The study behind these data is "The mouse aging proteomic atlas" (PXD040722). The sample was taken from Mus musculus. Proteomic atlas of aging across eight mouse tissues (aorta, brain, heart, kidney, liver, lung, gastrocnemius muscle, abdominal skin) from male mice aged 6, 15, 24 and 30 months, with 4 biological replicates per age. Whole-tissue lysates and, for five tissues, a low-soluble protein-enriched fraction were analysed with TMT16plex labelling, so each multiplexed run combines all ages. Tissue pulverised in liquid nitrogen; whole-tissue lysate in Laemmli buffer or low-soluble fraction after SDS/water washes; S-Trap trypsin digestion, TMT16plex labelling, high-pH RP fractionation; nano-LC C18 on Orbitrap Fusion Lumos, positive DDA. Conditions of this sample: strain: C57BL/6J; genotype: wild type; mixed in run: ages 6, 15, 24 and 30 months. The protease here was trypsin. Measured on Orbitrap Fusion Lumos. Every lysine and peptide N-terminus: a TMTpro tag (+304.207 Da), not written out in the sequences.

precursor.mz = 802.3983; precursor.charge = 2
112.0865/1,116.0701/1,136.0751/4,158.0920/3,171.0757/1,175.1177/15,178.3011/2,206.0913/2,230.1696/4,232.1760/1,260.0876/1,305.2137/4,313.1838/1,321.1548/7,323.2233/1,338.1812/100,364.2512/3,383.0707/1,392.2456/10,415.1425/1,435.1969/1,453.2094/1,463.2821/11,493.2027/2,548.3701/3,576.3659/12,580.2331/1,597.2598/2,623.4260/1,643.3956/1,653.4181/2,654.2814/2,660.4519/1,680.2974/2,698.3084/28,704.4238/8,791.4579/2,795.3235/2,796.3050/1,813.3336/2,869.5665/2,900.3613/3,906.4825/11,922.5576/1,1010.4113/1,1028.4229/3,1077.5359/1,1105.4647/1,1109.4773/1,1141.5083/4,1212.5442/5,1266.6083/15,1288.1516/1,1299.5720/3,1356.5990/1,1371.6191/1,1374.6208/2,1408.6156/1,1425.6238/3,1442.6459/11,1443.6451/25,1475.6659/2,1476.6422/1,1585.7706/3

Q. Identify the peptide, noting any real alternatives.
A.
- SAIQSDTSGDYR (confident)

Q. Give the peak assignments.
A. 338.18 y2+; 698.31 y6+; 175.12 y1+; 1266.61 b10+; 576.37 b3+; 463.28 b2+; 906.48 b6+; 392.25 b1+; 704.42 b4+; 321.15 y2-NH3+; 1212.54 y11+; 305.21 tag ion; 1141.51 y10+; 136.08 imm Y; 1028.42 y9+; 900.36 y8+; 548.37 a3+; 158.09 y1-NH3+; 364.25 a1+; 597.26 y5+; 680.30 y6-H2O+; 813.33 y7+; 791.46 b5+; 795.32 y7-H2O+; 493.20 y4-NH3+; 580.23 y5-NH3+; 112.09 imm R-NH3; 260.09 internal SGD; 796.31 y7-NH3+; 453.21 y3+; 435.20 y3-H2O+; 313.18 internal AIQ; 1010.41 y9-H2O+; 1077.54 b8-NH3+

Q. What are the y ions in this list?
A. y1, y2, y3, y5, y6, y7, y8, y9, y10 and y11.

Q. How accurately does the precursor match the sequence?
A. By calculation the m/z is 802.3978, which means an error of +0.6 ppm.

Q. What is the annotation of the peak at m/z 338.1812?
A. The signal at m/z 338.1812 corresponds to y2+, namely the last 2 residues (YR), charge 1+.